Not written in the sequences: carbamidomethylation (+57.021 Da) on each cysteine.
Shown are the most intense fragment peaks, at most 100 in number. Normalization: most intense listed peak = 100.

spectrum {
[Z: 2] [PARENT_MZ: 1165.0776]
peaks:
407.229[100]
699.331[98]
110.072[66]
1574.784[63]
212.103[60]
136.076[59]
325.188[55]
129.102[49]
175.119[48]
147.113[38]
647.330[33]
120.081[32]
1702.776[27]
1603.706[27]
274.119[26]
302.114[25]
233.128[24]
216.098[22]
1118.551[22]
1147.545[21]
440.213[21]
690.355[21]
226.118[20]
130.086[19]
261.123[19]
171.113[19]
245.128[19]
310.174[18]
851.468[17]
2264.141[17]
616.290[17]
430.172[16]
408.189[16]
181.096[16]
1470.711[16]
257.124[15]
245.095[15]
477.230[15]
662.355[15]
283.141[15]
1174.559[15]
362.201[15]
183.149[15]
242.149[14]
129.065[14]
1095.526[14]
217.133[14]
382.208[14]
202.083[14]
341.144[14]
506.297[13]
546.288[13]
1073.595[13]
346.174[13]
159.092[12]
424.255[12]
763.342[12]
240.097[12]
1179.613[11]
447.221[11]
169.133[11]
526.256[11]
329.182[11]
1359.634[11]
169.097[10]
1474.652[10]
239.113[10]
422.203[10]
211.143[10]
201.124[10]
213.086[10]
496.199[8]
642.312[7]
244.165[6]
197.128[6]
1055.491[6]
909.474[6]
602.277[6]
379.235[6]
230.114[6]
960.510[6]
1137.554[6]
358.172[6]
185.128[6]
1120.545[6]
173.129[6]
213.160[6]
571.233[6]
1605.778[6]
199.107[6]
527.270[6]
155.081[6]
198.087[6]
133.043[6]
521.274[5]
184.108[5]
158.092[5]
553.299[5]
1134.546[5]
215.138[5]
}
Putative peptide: DWQQTQYTVLNTPTFVPYK
Reliability: 90%
Modified residues: none
Theoretical neutral mass: 2328.1426 Da
Precursor mass error: -0.9 ppm
Backbone bonds with an ion: 7 of 18
Organism: Spodoptera frugiperda
Order not fixed by the main ion series: D1-W2, Q4-T12, P13-F15
Peak identities: imm F (120.081) | y1-H2O (129.102) | y1-NH3 (130.086) | imm Y (136.076) | y1 (147.113) | imm W (159.092) | a2 (274.119) | b2 (302.114) | y2 (310.174) | LNT internal (329.182) | PTF internal (346.174) | QQT internal (358.172) | y3 (407.229) | b3 (430.172) | TPTF internal (447.221) | y4 (506.297) | y7 (851.468) | b11-H2O (1359.634)

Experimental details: Species in the dataset: Spodoptera frugiperda and Trichoplusia ni. Enzyme used for proteolysis: trypsin. Processing: isotope clusters collapsed and converted to charge 1; other peaks left as measured.